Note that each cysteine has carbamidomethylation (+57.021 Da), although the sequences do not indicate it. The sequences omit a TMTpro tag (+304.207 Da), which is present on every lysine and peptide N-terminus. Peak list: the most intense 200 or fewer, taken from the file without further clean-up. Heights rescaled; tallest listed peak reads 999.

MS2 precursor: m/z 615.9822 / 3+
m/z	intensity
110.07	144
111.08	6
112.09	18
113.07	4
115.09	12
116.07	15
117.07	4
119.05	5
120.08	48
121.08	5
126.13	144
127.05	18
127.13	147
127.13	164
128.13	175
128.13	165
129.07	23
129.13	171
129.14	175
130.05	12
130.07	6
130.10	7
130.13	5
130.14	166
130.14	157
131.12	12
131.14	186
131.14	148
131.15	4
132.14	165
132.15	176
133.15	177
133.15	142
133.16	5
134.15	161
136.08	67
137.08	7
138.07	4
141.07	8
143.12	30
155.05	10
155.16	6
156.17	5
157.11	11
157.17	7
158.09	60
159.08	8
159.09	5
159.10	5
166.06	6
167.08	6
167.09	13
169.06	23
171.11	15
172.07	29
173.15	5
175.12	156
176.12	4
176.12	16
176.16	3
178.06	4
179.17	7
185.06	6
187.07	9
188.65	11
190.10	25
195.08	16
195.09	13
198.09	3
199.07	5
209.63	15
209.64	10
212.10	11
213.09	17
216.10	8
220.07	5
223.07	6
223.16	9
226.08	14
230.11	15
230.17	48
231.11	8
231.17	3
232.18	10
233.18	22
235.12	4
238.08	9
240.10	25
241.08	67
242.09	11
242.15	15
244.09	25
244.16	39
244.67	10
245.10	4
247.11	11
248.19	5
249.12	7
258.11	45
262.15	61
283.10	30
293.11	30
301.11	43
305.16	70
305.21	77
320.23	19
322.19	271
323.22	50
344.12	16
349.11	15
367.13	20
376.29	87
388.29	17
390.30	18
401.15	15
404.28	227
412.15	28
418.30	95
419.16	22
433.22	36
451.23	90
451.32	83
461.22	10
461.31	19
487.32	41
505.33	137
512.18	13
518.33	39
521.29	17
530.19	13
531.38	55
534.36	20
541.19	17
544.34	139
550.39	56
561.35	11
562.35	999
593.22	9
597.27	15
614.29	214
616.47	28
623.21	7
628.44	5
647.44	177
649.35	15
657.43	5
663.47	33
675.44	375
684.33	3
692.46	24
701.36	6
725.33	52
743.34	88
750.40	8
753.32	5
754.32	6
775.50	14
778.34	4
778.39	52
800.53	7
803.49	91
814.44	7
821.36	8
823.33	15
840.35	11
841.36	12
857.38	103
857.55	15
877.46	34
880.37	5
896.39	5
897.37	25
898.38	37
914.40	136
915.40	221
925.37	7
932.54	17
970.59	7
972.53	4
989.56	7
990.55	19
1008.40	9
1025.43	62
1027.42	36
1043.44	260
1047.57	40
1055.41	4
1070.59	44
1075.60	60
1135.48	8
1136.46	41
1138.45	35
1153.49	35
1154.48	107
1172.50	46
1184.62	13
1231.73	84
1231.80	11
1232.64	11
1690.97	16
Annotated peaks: y1 at 175.12 | y2 at 322.19 | y3 at 451.23 | y4 at 614.29 | y5 at 743.34 | y6 at 857.38 | y7 at 914.40 | y8 at 1043.44 | b1 at 404.28 | b2 at 505.33 | b3 at 562.35 | b4 at 675.44 | b5 at 803.49 | b6 at 932.54 | b7 at 989.56 | b9 at 1232.64 | y1-H2O at 157.11 | y1-NH3 at 158.09 | y2-NH3 at 305.16 | y3-H2O at 433.22 | y4-NH3 at 597.27 | y5-H2O at 725.33 | y6-NH3 at 840.35 | y7-H2O at 896.39 | y7-NH3 at 897.37 | y8-H2O at 1025.43 | y9-H2O at 1153.49 | y9-NH3 at 1154.48 | b2-H2O at 487.32 | b3-H2O at 544.34 | b4-H2O at 657.43 | b7-NH3 at 972.53 | a1 at 376.29 | a3 at 534.36 | a4 at 647.44 | a5 at 775.50 | TG-H2O internal at 141.07 | GL-CO internal at 143.12 | TG internal at 159.08 | EG-H2O internal at 169.06 | GL internal at 171.11 | GN internal at 172.07 | EG internal at 187.07 | NE-CO internal at 216.10 | NE-H2O internal at 226.08 | QE-CO internal at 230.11 | QE-H2O internal at 240.10 | LQ internal at 242.15 | NE internal at 244.09 | QE internal at 258.11 | EGN-H2O internal at 283.10 | EY internal at 293.11 | EGN internal at 301.11 | Imm-R-NH3 at 112.09 | Imm-F at 120.08 | Imm-Y at 136.08 | cleaved tag at 305.21 | reporter ion at 126.13 | reporter ion at 127.13 | reporter ion at 127.13 | reporter ion at 128.13 | reporter ion at 128.13 | reporter ion at 129.13 | reporter ion at 129.14 | reporter ion at 130.13 | reporter ion at 130.14 | reporter ion at 130.14 | reporter ion at 131.14 | reporter ion at 131.14 | reporter ion at 131.15 | reporter ion at 132.14 | reporter ion at 132.15 | reporter ion at 133.15 | reporter ion at 133.15 | reporter ion at 133.16 | reporter ion at 134.15 | Imm-F M+1 at 121.08 | Imm-Y M+1 at 137.08 | y1-NH3 M+1 at 159.10 | y1 M+1 at 176.12 | NE internal M+1 at 245.10 | y6-NH3 M+1 at 841.36
Best match: VTGLQEGNEYEFR (99%)
Calculated monoisotopic mass: 1844.9229 Da
Error: +1.0 ppm
Intensity explained: 75%
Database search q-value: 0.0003
Protein match: Titin (TTN, A0A9F5I8Y1)
Organism: Python bivittatus
Precursor neutral mass: 1844.925 Da
Order not shown by the fragments: none

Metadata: Species: Python bivittatus. Experimental condition: material: heart ventricle tissue; mixed: pooled feeding timepoints (TMT multiplex). The protease here was trypsin. Data were collected on Q Exactive HF-X. Peaks come from MaxQuant's processed lists, in which most multiply charged fragments are given as 1+.